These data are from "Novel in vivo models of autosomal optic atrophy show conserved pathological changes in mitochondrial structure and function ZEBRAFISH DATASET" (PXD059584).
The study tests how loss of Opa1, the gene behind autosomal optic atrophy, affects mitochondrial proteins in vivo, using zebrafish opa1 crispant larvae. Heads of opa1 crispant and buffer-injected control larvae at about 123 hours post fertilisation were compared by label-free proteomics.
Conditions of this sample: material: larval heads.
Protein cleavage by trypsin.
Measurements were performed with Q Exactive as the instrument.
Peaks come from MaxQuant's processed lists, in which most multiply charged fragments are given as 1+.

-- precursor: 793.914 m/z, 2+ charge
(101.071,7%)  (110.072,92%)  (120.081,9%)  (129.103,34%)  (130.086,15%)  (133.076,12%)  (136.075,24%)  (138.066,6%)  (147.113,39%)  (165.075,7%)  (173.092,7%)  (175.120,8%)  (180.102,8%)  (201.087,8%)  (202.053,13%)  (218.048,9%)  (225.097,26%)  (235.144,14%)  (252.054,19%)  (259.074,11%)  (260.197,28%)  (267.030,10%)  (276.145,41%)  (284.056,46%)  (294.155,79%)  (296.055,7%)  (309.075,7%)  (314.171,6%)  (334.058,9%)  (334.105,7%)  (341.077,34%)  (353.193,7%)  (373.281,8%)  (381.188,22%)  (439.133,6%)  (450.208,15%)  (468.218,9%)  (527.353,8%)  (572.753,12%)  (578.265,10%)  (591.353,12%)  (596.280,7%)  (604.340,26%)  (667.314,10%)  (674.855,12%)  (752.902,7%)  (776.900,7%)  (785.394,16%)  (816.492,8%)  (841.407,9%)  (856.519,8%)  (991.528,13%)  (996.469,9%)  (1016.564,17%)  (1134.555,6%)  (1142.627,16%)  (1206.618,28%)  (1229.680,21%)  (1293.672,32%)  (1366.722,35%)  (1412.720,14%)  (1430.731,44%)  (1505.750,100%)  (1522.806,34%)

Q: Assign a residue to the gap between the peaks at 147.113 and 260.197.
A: A residue mass of 113.084, that of leucine or isoleucine (L/I), matches the observed gap of 113.084.

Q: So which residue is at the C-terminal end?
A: K, lysine.

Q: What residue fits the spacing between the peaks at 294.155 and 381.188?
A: With a residue mass of 87.032, serine (S) matches the gap of 87.033.

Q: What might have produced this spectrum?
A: GVHSSQATLDM[+15.9949]ALLK
Reliability: confident

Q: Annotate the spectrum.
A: 101.071 = imm. Q; 110.072 = imm. H; 129.103 = a2; 130.086 = y1-NH3; 147.113 = y1; 173.092 = internal-AT; 225.097 = internal-HS; 260.197 = y2; 276.145 = b3-H2O; 294.155 = b3; 334.105 = internal-DM[+15.9949]A; 353.193 = a4; 373.281 = y3; 381.188 = b4; 450.208 = b5-H2O; 468.218 = b5; 527.353 = y5-CH4SO; 578.265 = b6-H2O; 591.353 = y5; 596.280 = b6; 667.314 = b7; 785.394 = p-NH3 2+; 856.519 = y8-CH4SO; 996.469 = b10; 1229.680 = y12-CH4SO; 1293.672 = y12; 1412.720 = y13-H2O; 1430.731 = y13